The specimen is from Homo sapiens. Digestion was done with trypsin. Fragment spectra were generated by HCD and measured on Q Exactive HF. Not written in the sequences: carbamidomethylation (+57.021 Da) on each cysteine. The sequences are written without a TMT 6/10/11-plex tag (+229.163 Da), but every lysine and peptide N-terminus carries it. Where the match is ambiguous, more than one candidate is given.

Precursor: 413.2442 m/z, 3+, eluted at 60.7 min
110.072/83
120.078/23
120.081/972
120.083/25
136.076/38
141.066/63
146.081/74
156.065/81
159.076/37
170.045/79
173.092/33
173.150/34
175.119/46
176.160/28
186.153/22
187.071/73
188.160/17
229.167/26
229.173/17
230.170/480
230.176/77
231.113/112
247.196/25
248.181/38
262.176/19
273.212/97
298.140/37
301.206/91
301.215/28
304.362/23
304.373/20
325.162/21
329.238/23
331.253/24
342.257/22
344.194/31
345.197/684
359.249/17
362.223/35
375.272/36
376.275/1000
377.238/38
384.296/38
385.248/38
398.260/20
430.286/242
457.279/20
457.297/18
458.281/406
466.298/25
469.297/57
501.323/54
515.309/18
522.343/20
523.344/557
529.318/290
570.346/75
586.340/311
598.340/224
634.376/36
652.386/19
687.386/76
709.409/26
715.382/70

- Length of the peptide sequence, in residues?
  7 amino acid residues.

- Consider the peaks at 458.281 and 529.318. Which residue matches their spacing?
  Taking the difference yields 71.037, in agreement with alanine (A), residue mass 71.037.

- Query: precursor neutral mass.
  Neutral mass = 3 × (m/z − 1.00728) = 1236.711 Da.

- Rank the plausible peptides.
  DIAGEFK, probability 0.99

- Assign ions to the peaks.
  120.081 = immonium F; 159.076 = internal GE-CO; 187.071 = internal GE; 230.170 = whole tag; 262.176 = y2++; 345.197 = b1; 359.249 = y1-NH3; 376.275 = y1; 430.286 = a2; 458.281 = b2; 501.323 = a3; 523.344 = y2; 529.318 = b3; 586.340 = b4; 634.376 = y3-H2O; 652.386 = y3; 687.386 = a5; 709.409 = y4; 715.382 = b5

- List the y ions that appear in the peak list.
  y1, y2, y3 and y4.

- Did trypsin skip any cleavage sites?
  None were missed.

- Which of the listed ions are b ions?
  b1, b2, b3, b4 and b5.